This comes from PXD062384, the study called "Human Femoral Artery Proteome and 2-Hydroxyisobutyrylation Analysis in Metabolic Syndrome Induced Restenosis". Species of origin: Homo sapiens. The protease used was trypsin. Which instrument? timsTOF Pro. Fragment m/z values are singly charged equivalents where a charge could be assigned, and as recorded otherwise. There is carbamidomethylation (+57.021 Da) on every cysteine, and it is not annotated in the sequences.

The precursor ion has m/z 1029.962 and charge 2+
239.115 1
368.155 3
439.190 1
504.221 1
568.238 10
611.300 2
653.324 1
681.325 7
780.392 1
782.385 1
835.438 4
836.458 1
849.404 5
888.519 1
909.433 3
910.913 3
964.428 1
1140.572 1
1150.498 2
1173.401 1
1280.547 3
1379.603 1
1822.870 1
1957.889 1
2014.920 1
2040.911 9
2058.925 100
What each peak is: y_4 (611.300), y_6 +HT (849.404), y_7 +N[Deamidated] (964.428), y_9 +GE (1150.498), y_15++ (910.913), y_16 +H (1957.889), b_2 +TH (239.115), b_3 +E (368.155), b_4 +A (439.190), b_5 +E (568.238), b_6 +I (681.325), b_7 +V (780.392), b_8 +E (909.433), a_6 (653.324), precursor (2058.925)
Sequence: THEAEIVEGEN[Deamidated]HTYCIR
Posterior probability: 99%
Alternative assignments: none close
Monoisotopic mass: 2057.9113 Da; Intensity explained: 85%; From protein: Filamin-A (FLNA, P21333); Position in protein: 2185-2201; Organism: Homo sapiens; Precursor neutral mass: 2057.909 Da; Order not fixed by the main ion series: G9-E10, H12-T13, Y14-R17